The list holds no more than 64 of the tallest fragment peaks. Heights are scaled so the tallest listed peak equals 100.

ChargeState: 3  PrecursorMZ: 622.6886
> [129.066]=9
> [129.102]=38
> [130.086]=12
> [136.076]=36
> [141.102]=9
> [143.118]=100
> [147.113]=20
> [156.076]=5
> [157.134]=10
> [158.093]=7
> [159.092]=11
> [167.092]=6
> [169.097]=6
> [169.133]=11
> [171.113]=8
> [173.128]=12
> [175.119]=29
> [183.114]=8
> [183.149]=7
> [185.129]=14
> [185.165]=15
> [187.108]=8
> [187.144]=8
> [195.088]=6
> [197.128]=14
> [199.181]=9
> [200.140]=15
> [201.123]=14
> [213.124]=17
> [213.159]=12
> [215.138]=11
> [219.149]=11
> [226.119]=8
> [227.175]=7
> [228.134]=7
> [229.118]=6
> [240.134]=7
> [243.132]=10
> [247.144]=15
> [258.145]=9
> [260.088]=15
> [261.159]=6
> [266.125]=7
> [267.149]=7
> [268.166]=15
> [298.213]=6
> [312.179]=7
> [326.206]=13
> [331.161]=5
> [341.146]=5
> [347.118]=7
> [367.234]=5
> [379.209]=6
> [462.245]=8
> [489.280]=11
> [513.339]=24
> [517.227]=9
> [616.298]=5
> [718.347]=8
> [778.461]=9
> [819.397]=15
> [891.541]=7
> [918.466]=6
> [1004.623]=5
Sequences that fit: {"[Carbamidomethyl]-LSSGDVFVILAGHPVAVK": 0.80, "LSSGD[Carbamidomethyl]VFVILAGHPVAVK": 0.05}
Fragment assignments (best match):
a(1)	143.118
y(1)-H2O	129.102
y(5)	513.339
y(1)	147.113
int PVA	268.166
int SGD	260.088
y(1)-NH3	130.086
b(2)	258.145
b(5)	517.227
y(8)	778.461
b(1)	171.113
b(2)-H2O	240.134
int SSGD	347.118
int AGH	266.125
y(9)	891.541
int ILA	298.213
int LAGH	379.209
b(6)	616.298
int PVAV	367.234
y(10)	1004.623

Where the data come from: Enzymatic digestion was performed using trypsin. Fragmentation type: HCD.